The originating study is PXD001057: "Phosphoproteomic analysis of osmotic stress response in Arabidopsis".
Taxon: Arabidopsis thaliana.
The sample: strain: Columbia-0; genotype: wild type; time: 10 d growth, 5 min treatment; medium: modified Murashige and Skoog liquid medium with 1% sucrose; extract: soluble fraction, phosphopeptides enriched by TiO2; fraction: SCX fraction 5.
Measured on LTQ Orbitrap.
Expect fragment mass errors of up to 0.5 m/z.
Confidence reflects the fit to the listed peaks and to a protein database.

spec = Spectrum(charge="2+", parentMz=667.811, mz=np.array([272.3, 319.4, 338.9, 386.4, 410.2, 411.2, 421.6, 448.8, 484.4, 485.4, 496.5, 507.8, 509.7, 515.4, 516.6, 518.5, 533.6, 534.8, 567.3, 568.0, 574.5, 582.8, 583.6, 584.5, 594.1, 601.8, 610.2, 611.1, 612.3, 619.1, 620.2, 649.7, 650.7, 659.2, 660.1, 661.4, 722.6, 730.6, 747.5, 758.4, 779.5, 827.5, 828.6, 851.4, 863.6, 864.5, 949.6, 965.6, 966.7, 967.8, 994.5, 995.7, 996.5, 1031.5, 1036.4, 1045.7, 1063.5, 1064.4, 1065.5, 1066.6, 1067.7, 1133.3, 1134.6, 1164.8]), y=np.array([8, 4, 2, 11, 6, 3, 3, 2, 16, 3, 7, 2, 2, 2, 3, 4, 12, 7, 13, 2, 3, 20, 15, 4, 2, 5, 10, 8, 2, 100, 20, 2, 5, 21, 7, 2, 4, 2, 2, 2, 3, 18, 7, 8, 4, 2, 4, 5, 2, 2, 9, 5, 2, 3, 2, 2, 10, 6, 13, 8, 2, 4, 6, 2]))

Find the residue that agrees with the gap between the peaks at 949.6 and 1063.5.
The gap comes to 113.9. The residue that fits is asparagine (N), residue mass 114.0.

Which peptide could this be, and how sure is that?
AVVAS[+79.9663]PSQENPR
ID confidence: 0.99

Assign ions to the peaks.
272.3 y2
386.4 y3
410.2 b5-H3PO4
484.4 y9-H3PO4++
515.4 y4
533.6 y9++ or y10-H3PO4++
582.8 y10++
619.1 p-H3PO4++
659.2 p-H2O++
722.6 b8-H3PO4
730.6 y6
827.5 y7
828.6 y7 13C
949.6 b9
965.6 b10-H3PO4
966.7 b10-H3PO4 13C
994.5 y8
995.7 y8 13C
1063.5 b10
1064.4 b10 13C
1065.5 y9